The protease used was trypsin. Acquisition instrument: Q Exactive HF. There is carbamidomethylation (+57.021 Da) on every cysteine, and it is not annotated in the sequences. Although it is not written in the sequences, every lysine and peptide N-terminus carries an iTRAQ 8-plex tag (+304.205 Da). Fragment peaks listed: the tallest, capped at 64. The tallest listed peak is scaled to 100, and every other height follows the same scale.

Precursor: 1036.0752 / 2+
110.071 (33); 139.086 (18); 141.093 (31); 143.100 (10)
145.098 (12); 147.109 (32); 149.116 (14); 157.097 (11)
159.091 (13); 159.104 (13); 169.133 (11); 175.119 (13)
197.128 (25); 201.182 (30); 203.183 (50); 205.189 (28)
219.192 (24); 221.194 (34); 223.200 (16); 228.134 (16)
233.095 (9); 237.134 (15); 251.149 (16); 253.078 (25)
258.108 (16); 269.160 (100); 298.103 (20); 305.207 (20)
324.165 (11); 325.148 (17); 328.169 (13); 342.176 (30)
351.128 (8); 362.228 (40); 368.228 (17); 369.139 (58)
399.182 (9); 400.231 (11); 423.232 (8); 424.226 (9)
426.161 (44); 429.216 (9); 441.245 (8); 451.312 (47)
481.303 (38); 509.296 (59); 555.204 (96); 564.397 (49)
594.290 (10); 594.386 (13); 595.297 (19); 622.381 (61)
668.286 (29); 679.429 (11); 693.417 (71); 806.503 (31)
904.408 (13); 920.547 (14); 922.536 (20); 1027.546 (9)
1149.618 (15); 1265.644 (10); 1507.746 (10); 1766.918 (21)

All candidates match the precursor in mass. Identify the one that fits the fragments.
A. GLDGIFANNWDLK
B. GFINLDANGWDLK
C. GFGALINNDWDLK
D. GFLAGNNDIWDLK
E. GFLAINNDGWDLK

(E)
b and y ions matched to peaks: 5 for A, 9 for B, 6 for C, 8 for D and 13 for E.

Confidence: 99%
Peak identities:
| m/z | ion |
|---|---|
| 451.31 | y1+ |
| 564.40 | y2+ |
| 679.43 | y3+ |
| 922.54 | y5+ |
| 1265.64 | y8+ |
| 362.23 | b1+ |
| 509.30 | b2+ |
| 622.38 | b3+ |
| 693.42 | b4+ |
| 806.50 | b5+ |
| 920.55 | b6+ |
| 1149.62 | b8+ |
| 1507.75 | b11+ |
| 481.30 | a2+ |
| 594.39 | a3+ |
| 1027.55 | p-NH3++ |
| 342.18 | int. INN |
| 159.09 | immonium W |